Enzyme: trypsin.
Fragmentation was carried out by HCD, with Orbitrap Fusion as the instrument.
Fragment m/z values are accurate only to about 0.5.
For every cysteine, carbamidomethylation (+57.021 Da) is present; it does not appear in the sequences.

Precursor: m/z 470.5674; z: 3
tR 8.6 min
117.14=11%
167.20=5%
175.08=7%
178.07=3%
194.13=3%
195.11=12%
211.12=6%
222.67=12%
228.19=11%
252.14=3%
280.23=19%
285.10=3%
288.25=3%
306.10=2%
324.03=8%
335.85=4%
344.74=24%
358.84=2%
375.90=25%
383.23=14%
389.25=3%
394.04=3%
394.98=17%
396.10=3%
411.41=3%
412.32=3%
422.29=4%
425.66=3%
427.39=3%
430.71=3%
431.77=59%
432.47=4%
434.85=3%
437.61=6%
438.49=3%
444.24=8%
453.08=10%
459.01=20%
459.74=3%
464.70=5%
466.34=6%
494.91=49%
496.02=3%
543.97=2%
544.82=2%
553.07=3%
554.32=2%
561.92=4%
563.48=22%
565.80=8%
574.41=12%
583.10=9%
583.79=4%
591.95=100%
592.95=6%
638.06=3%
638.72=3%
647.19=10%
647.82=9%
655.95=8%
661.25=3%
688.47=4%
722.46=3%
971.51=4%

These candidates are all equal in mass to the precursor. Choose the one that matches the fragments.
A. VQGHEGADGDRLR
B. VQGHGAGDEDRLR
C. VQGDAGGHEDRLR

The answer is VQGHGAGDEDRLR, option B. How many b and y ions does each candidate match? 15 for A, 19 for B and 14 for C.

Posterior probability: 0.99
What each peak is: 175.08 y1, 211.12 b2-NH3, 222.67 y3(2+), 228.19 b2, 280.23 y4(2+), 285.10 b3, 288.25 y2, 344.74 y5(2+), 375.90 y10(3+), 394.98 y11(3+), 430.71 y7(2+), 431.77 y12-H2O(3+), 444.24 y3, 466.34 y8(2+), 494.91 y9(2+), 561.92 b11(2+), 563.48 y10(2+), 591.95 y11(2+), 647.19 y12-H2O(2+) or y12-NH3(2+), 655.95 y12(2+), 688.47 y5, 722.46 b8